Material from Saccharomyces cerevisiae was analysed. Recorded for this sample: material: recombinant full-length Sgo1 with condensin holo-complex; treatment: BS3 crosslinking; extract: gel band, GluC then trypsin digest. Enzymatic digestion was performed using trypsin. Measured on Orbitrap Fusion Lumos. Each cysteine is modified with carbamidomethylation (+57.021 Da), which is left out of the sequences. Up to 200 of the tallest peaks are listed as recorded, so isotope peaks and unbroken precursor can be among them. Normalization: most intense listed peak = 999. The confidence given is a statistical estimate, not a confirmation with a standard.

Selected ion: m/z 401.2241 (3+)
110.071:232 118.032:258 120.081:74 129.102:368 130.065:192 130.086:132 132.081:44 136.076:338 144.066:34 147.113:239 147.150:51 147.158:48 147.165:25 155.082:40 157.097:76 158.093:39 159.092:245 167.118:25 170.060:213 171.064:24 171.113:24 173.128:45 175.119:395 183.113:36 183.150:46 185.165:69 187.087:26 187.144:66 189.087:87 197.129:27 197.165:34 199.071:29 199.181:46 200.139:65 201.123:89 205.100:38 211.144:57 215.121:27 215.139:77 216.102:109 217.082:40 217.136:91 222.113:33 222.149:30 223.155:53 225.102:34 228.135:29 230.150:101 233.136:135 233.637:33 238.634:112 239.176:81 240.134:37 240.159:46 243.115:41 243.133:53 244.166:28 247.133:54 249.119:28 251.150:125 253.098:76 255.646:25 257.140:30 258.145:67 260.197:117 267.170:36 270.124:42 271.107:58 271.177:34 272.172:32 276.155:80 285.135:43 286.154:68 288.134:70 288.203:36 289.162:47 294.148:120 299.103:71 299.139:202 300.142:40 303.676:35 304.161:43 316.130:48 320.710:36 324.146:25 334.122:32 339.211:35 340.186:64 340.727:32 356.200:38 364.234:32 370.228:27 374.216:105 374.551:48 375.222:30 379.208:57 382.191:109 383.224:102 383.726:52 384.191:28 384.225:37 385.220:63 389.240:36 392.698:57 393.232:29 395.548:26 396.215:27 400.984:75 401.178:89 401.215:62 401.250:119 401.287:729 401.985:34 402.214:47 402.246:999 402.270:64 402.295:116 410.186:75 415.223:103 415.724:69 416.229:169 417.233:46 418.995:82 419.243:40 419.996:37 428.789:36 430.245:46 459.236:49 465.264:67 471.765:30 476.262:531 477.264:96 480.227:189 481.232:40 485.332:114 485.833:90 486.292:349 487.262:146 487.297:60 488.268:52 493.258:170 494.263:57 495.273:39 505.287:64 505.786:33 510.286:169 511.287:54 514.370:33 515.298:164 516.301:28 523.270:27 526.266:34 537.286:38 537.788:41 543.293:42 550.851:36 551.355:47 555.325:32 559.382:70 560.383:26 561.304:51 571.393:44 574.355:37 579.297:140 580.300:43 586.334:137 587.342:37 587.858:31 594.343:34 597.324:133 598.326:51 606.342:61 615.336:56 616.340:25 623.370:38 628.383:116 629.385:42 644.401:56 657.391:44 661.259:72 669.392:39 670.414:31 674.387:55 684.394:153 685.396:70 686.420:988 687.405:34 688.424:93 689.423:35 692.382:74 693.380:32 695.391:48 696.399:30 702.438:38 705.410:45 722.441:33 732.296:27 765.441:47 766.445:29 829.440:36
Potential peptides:
1) KMLHLVWM(ox)K: 0.99
Modified residues: oxidation on M8 | Theoretical neutral mass: 1200.6511 Da | Precursor mass error: -0.6 ppm | Backbone bonds with an ion: 8 of 8 | From protein: Condensin complex subunit 1 (YCS4, Q06156) | Protein positions: 583-591 | Species: Saccharomyces cerevisiae | Neutral mass: 1200.650 Da | Order taken from the database: none
Matched peaks: 147.113 y1 +K; 294.148 y2 +M(ox); 480.227 y3 +W; 579.297 y4 +V; 692.382 y5 +L; 829.440 y6 +H; 415.223 y6++; 471.765 y7++ +L; 537.286 y8++ +M; 510.286 b4; 255.646 b4++; 623.370 b5 +L; 722.441 b6 +V; 129.102 y1-H2O; 130.086 y1-NH3; 230.150 y2-CH4SO; 416.229 y3-CH4SO; 515.298 y4-CH4SO; 628.383 y5-CH4SO; 765.441 y6-CH4SO; 383.224 y6-CH4SO++; 505.287 y8-CH4SO++; 243.115 b2-NH3; 356.200 b3-NH3; 493.258 b4-NH3; 247.133 b4-NH3++; 606.342 b5-NH3; 303.676 b5-NH3++; 705.410 b6-NH3; 395.548 p-NH3+++; 110.071 Imm-H; 159.092 Imm-W; 383.726 y6-CH4SO++ M+1; 384.225 y6-CH4SO++ M+2; 415.724 y6++ M+1; 417.233 y3-CH4SO M+1; 481.232 y3 M+1; 494.263 b4-NH3 M+1; 505.786 y8-CH4SO++ M+1; 511.287 b4 M+1; 516.301 y4-CH4SO M+1; 537.788 y8++ M+1; 580.300 y4 M+1; 629.385 y5-CH4SO M+1; 693.380 y5 M+1; 766.445 y6-CH4SO M+1